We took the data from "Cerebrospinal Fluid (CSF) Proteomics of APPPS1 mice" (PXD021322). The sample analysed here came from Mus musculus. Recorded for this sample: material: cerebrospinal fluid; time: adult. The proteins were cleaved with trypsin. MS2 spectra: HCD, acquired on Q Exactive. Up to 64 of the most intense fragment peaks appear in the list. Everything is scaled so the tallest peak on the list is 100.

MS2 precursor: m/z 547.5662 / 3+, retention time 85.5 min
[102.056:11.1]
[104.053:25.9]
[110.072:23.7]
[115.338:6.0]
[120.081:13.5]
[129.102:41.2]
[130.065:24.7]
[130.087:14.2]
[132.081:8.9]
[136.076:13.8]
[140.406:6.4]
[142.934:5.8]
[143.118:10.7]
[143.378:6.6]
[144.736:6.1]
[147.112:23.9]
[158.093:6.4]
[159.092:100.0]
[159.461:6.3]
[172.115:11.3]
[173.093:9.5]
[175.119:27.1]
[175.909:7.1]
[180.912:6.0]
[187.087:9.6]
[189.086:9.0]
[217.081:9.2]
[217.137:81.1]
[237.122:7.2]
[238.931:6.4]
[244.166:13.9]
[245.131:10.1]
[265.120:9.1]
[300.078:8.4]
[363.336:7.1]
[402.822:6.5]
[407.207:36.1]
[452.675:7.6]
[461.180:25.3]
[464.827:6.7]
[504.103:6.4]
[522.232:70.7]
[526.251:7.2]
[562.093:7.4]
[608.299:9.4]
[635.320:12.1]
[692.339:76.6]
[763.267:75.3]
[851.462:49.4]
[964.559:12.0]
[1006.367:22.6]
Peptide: SERC[+57.0215]DDWGLDTMR
Match probability: 99%
Modifications: carbamidomethylation on C4 | Elemental formula: C65H101N21O25S2 | Monoisotopic mass: 1639.6719 Da | Share of listed intensity explained: 47% | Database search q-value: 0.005 | From protein: Interleukin-1 receptor accessory protein (Il1rap, Q61730) | Position in protein: 21-33 | Specificity: one end was not made by the enzyme
Marked peaks: {"159.092": "imm(W)", "692.339": "y6", "763.267": "b6", "522.232": "y4", "407.207": "y3", "175.119": "y1", "104.053": "imm(M)", "1006.367": "b8", "635.320": "y5", "102.056": "imm(E)", "217.081": "b2", "189.086": "a2", "158.093": "y1-NH3"}